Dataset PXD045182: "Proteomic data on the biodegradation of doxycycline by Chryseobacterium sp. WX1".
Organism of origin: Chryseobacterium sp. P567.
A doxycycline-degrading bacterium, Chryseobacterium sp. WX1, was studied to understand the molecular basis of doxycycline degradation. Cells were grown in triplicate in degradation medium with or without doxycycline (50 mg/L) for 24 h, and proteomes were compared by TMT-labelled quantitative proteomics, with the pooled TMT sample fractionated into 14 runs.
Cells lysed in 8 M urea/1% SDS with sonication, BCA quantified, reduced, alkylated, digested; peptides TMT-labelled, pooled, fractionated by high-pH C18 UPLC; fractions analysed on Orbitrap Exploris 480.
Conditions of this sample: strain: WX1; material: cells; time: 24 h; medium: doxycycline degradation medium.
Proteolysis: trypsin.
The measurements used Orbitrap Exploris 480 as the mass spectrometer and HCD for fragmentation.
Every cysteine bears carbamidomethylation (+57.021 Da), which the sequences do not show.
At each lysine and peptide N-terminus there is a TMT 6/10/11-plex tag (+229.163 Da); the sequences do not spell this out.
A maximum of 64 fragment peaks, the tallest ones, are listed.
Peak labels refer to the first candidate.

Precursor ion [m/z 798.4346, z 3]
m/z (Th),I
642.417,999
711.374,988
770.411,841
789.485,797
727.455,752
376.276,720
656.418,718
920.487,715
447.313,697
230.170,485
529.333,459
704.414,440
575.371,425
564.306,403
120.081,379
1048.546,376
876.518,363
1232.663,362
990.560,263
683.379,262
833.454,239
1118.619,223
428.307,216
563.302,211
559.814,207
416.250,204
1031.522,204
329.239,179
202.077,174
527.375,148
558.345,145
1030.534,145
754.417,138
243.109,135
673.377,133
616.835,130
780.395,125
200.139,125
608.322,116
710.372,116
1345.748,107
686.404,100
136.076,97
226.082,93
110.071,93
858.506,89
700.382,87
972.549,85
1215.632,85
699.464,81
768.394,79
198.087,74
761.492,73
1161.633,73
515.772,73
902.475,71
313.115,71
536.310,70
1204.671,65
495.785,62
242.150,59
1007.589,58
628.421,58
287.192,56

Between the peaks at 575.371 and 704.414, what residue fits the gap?
The residue matching the gap of 129.043 is glutamate (E), residue mass 129.043.

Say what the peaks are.
376.276 = y(1), 447.313 = y(2), 575.371 = y(3), 704.414 = y(4), 833.454 = y(5), 920.487 = y(6), 1048.546 = y(7), 1161.633 = y(8), 416.250 = b(1), 529.333 = b(2), 642.417 = b(3), 789.485 = b(4), 876.518 = b(5), 990.560 = b(6), 1118.619 = b(7), 1232.663 = b(8), 1345.748 = b(9), 558.345 = y(3)-NH3, 686.404 = y(4)-H2O, 902.475 = y(6)-H2O, 1030.534 = y(7)-H2O, 1031.522 = y(7)-NH3, 515.772 = y(7)-H2O++, 858.506 = b(5)-H2O, 972.549 = b(6)-H2O, 1215.632 = b(8)-NH3, 761.492 = a(4), 1204.671 = a(8), 242.150 = IQ internal, 243.109 = NQ internal, 120.081 = immonium F, 230.170 = cleaved tag

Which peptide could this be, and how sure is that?
WLLFSNQNIQSEEQAK
Probability correct: 99%

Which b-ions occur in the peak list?
b1, b2, b3, b4, b5, b6, b7, b8 and b9.

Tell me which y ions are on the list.
y1, y2, y3, y4, y5, y6, y7 and y8.

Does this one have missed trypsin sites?
No site was missed.

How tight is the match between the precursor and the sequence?
+1.1 ppm, based on a calculated m/z of 798.4337.